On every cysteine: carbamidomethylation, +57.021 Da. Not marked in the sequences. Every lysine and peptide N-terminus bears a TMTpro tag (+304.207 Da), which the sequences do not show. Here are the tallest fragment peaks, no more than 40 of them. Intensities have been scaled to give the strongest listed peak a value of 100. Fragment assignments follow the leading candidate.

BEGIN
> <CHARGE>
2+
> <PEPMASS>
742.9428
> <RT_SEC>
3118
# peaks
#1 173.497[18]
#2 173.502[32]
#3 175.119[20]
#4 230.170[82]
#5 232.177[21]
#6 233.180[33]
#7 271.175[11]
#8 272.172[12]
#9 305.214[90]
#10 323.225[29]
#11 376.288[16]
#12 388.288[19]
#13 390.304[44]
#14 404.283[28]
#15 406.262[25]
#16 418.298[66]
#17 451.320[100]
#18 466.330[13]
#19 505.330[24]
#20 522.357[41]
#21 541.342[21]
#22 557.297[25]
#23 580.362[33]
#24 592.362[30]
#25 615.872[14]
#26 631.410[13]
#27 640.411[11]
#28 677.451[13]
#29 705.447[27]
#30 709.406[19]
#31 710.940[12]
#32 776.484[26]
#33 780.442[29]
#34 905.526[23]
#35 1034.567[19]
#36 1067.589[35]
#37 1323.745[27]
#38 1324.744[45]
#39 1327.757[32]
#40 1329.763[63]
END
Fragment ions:
ion	m/z
y1	451.320
tag ion	305.214
b1	418.298
a1	390.304
y7	1067.589
y2	580.362
b3	592.362
y4	780.442
b4	705.447
b5	776.484
b2	505.330
b6	905.526
y3	709.406
b7	1034.567
a4	677.451
Top candidate: ISSLAEEK
Certainty: 99%
Molecular formula: C53[13C]14H115N11[15N]4O21
Mass error: -2.2 ppm
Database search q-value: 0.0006
Source protein: GRIP and coiled-coil domain-containing protein 2 (Gcc2, D3ZZL9)
Residues: 583-590
Organism: Rattus norvegicus
Measured neutral mass: 1483.871 Da
Stretches of unproven order: none

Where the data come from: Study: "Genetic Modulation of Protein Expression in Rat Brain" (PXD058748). The sample originates from Rattus norvegicus. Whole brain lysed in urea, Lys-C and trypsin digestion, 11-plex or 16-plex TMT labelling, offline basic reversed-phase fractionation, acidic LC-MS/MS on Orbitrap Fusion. Sample details: material: whole brain. Enzymatic digestion was performed using trypsin. The spectra come from Orbitrap Fusion, and fragmentation was by HCD.